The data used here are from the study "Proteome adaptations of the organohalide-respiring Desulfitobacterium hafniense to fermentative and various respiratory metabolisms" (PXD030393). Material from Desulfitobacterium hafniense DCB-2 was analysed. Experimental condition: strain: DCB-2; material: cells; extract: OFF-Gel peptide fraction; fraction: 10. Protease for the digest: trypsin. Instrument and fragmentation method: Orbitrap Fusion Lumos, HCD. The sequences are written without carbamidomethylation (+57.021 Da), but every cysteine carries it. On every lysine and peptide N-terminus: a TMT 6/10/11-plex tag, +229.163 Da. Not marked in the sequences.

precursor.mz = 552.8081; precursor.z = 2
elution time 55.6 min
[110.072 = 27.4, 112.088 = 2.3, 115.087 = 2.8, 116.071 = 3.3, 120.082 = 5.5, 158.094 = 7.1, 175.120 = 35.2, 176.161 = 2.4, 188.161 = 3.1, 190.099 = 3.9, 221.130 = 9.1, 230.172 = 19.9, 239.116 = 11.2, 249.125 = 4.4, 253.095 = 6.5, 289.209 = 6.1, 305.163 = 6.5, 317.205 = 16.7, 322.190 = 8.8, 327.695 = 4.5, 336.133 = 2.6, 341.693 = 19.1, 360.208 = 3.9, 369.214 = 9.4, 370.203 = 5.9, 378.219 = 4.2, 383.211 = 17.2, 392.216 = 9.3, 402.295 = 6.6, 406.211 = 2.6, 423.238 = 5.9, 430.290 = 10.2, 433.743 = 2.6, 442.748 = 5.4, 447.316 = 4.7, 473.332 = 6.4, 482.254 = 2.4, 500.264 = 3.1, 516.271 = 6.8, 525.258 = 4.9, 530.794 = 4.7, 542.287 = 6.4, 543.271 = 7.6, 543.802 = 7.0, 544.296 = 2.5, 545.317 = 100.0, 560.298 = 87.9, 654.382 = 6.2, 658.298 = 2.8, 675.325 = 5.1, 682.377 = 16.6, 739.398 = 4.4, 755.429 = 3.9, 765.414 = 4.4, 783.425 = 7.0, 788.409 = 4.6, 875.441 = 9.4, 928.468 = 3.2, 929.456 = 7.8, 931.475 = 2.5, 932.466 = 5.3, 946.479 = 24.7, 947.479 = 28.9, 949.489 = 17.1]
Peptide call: SIDHTFR
Estimated confidence: 99%
Calculated monoisotopic mass: 1103.5926 Da; Precursor error: +8.1 ppm; Explained intensity: 72%; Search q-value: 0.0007
Ion assignments:
[110.072 = 27.4 <immonium H>, 112.088 = 2.3 <immonium R-NH3>, 115.087 = 2.8 <n/a>, 116.071 = 3.3 <n/a>, 120.082 = 5.5 <immonium F>, 158.094 = 7.1 <y(1)-NH3>, 175.120 = 35.2 <y(1)>, 176.161 = 2.4 <n/a>, 188.161 = 3.1 <n/a>, 190.099 = 3.9 <n/a>, 221.130 = 9.1 <int(TF-CO)>, 230.172 = 19.9 <whole tag>, 239.116 = 11.2 <int(HT)>, 249.125 = 4.4 <int(TF)>, 253.095 = 6.5 <int(DH)>, 289.209 = 6.1 <a(1)>, 305.163 = 6.5 <y(2)-NH3>, 317.205 = 16.7 <b(1)>, 322.190 = 8.8 <y(2)>, 327.695 = 4.5 <n/a>, 336.133 = 2.6 <n/a>, 341.693 = 19.1 <b(4)^2>, 360.208 = 3.9 <n/a>, 369.214 = 9.4 <n/a>, 370.203 = 5.9 <n/a>, 378.219 = 4.2 <n/a>, 383.211 = 17.2 <b(5)-H2O^2>, 392.216 = 9.3 <b(5)^2>, 402.295 = 6.6 <a(2)>, 406.211 = 2.6 <y(3)-NH3>, 423.238 = 5.9 <y(3)>, 430.290 = 10.2 <b(2)>, 433.743 = 2.6 <n/a>, 442.748 = 5.4 <n/a>, 447.316 = 4.7 <n/a>, 473.332 = 6.4 <n/a>, 482.254 = 2.4 <n/a>, 500.264 = 3.1 <n/a>, 516.271 = 6.8 <n/a>, 525.258 = 4.9 <n/a>, 530.794 = 4.7 <n/a>, 542.287 = 6.4 <y(4)-H2O>, 543.271 = 7.6 <y(4)-NH3>, 543.802 = 7.0 <prec-H2O^2>, 544.296 = 2.5 <prec-NH3^2>, 545.317 = 100.0 <b(3)>, 560.298 = 87.9 <y(4)>, 654.382 = 6.2 <a(4)>, 658.298 = 2.8 <y(5)-NH3>, 675.325 = 5.1 <y(5)>, 682.377 = 16.6 <b(4)>, 739.398 = 4.4 <n/a>, 755.429 = 3.9 <a(5)>, 765.414 = 4.4 <b(5)-H2O>, 783.425 = 7.0 <b(5)>, 788.409 = 4.6 <y(6)>, 875.441 = 9.4 <n/a>, 928.468 = 3.2 <n/a>, 929.456 = 7.8 <n/a>, 931.475 = 2.5 <n/a>, 932.466 = 5.3 <n/a>, 946.479 = 24.7 <n/a>, 947.479 = 28.9 <n/a>, 949.489 = 17.1 <n/a>]